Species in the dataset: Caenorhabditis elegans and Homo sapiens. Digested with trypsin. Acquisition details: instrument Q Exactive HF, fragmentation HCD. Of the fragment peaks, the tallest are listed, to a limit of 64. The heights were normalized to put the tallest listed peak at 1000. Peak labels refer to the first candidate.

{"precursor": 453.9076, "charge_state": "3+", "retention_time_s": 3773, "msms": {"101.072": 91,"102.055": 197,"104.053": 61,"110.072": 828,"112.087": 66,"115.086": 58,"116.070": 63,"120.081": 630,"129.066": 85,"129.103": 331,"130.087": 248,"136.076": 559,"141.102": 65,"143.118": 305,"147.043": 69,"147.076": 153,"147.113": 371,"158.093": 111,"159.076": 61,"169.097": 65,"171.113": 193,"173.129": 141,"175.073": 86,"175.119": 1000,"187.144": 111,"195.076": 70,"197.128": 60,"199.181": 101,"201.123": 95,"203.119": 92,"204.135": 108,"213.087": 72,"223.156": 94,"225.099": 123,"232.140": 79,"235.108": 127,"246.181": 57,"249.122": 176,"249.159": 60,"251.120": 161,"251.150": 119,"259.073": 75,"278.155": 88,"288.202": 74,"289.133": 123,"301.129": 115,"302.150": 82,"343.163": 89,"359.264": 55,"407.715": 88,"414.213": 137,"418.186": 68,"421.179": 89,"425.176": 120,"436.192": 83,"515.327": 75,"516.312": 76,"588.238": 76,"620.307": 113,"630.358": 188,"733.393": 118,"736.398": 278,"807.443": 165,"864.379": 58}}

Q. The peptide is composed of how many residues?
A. The peptide has 11 residues.

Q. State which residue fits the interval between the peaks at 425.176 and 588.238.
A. Observed 163.062, residue mass 163.063, matched to tyrosine (Y).

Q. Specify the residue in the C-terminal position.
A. It is lysine (K).

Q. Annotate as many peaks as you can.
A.
imm(E) 102.055
imm(H) 110.072
y1-H2O 129.103
y1-NH3 130.087
imm(Y) 136.076
y1 147.113
b2 225.099
y2 246.181
y3 359.264
LYH internal 414.213
b4 425.176
b5 588.238
b7 864.379

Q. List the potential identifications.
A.
1. HSAEYLYHIVK	0.99